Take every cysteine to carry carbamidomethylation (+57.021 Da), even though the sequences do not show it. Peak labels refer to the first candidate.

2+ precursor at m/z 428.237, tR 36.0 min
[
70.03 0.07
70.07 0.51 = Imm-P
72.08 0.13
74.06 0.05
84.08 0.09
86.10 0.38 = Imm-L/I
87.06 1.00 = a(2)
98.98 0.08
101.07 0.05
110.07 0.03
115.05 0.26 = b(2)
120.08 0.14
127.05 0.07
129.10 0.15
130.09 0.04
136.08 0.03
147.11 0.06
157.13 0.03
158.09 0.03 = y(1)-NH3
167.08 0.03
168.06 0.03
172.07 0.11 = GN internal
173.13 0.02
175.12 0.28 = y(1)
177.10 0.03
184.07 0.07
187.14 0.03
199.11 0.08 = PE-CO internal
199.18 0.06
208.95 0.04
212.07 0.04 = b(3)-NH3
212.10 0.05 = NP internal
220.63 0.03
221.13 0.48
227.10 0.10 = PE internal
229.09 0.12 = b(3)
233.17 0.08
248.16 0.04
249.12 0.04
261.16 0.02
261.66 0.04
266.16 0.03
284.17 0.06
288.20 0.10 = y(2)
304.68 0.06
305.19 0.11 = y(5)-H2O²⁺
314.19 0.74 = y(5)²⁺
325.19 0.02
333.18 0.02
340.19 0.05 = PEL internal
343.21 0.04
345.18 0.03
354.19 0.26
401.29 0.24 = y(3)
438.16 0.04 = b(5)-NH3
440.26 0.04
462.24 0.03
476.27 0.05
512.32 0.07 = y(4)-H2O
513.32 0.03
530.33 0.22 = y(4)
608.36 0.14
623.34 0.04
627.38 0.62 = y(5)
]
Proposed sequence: GGNPELIR
Posterior probability: 0.99
Mods: none | Explained intensity: 64% | Bonds covered: 6 of 7 | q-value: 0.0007 | Protein match: Serine--tRNA ligase, cytoplasmic (SES1, P07284) | Location: 12-19 | Protein's organism: Saccharomyces cerevisiae | Precursor neutral mass: 854.459 Da | Residues the ladder does not order: none

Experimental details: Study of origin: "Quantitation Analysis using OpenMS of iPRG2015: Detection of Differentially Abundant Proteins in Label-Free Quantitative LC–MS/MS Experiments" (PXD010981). Taxonomy: Saccharomyces cerevisiae. Experimental condition: strain: S288c (ATCC 204508); material: tryptic digest of whole cells with spiked-in protein digests; spike-in mixture: sample 1. Protein digestion was performed with trypsin. Spectra from Q Exactive, fragmentation method HCD.